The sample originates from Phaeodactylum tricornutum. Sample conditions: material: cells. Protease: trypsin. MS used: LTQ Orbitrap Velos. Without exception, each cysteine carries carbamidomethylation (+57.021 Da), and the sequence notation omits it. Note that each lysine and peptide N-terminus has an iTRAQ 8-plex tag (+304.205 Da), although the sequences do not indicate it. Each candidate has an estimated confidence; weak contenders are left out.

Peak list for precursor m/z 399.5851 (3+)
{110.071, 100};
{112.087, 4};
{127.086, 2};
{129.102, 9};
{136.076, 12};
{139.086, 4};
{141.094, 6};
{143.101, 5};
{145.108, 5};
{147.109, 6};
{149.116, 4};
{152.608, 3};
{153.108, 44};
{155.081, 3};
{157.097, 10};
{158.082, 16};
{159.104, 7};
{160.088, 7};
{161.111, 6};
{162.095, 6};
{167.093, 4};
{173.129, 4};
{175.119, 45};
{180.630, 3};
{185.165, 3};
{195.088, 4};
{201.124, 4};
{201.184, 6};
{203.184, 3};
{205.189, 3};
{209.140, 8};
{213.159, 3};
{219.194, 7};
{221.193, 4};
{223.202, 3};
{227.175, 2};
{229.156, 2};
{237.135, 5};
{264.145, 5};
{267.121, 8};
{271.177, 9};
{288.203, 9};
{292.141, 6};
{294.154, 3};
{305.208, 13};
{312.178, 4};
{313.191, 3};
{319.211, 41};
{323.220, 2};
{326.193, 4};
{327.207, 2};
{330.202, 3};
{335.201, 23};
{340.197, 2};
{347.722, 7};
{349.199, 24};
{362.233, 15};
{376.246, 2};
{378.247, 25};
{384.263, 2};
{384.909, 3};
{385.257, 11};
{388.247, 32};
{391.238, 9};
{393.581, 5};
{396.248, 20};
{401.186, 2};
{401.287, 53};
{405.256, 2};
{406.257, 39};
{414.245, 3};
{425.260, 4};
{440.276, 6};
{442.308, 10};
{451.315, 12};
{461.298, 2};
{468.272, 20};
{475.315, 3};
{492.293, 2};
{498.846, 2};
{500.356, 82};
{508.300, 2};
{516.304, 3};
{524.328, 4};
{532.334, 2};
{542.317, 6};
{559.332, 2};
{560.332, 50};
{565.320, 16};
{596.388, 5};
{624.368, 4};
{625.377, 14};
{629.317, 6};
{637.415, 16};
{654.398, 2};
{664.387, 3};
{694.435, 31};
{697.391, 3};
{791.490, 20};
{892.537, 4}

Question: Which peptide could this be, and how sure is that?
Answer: TPGHVILR - firm, 99%

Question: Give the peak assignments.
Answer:
110.071 imm H
500.356 y(4)+
401.287 y(3)+
560.332 b(3)+
175.119 y(1)+
319.211 y(5)++
406.257 b(1)+
694.435 y(6)+
349.199 b(4)++
791.490 y(7)+
396.248 y(7)++
637.415 y(5)+
288.203 y(2)+
271.177 y(2)-NH3+
209.140 internal HV-CO
347.722 y(6)++
292.141 internal PGH
237.135 internal HV
393.581 p-H2O+++
112.087 imm R-NH3
195.088 internal GH
167.093 internal GH-CO
185.165 internal VI-CO
697.391 b(4)+
155.081 internal PG
213.159 internal VI
475.315 a(2)+
294.154 internal GHV
340.197 b(4)-H2O++
127.086 internal PG-CO
227.175 internal IL
384.263 y(3)-NH3+
532.334 a(3)+

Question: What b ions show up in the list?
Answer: b1, b3 and b4.

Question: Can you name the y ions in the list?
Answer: y1, y2, y3, y4, y5, y6 and y7.

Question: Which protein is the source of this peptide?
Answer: Polynucleotide adenylyltransferase (PHATRDRAFT_49177, B7G9R1), residues 619 to 626.

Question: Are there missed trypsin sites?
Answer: There are none.